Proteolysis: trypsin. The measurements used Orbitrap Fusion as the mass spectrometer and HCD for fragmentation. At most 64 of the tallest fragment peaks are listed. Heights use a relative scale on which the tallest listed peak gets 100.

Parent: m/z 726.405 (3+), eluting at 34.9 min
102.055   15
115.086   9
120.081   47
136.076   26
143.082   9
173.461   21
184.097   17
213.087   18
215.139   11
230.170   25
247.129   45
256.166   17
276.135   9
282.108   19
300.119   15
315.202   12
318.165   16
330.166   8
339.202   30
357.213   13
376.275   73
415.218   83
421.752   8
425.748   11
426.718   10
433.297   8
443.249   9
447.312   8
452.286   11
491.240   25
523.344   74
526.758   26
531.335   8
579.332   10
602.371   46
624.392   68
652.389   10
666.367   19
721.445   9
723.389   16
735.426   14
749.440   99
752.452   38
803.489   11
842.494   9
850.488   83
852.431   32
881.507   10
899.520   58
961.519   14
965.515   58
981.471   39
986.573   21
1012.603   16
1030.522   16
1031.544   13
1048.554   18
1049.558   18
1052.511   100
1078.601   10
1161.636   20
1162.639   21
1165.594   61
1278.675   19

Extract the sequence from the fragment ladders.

Precursor m/z 726.405 at 3+ works out to 2176.193 Da neutral mass.

The y series goes from the C-terminus, and its starting value is water plus a proton (19.018):
y1 376.275: +357.257 = K(+229.16)
y2 523.344: +147.069 = F
y3 624.392: +101.048 = T
y4 752.452: +128.060 = Q
y5 899.520: +147.068 = F
y6 1012.603: +113.083 = L/I
Delta mass, final y ion to intact peptide (MH+): 1164.60 = unidentified residues

The b ladder begins at 1.007 (a proton) and is read from the N-terminus:
b(n) 579.332: +578.325 = a gap that may be W + Y, after taking off the terminal +229.16 (this step gives no order)
b(n) 666.367: +87.035 = S
b(n) 723.389: +57.022 = G
b(n) 852.431: +129.042 = E
b(n) 981.471: +129.040 = E
b(n) 1052.511: +71.040 = A
b(n) 1165.594: +113.083 = L/I
b(n) 1278.675: +113.081 = L/I

So far the sequence reads {578.325}SGEEALLFQTFK[+229.1629], with masses in place of the unread parts. L stands for leucine or isoleucine, which have the same mass.

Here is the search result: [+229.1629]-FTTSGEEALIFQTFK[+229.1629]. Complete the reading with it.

578.325: [+229.1629]-FTT, 578.327 by calculation
Total: 2176.182 Da calculated, 2176.193 Da from the precursor.

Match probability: 99%
Identified fragments: {"376.275": "y1", "523.344": "y2", "624.392": "y3", "752.452": "y4", "899.520": "y5", "1012.603": "y6", "579.332": "b3", "666.367": "b4", "723.389": "b5", "852.431": "b6", "981.471": "b7", "1052.511": "b8", "1165.594": "b9", "1278.675": "b10", "735.426": "y4-NH3", "881.507": "y5-H2O", "276.135": "int FQ", "102.055": "imm. E", "120.081": "imm. F", "230.170": "intact tag"}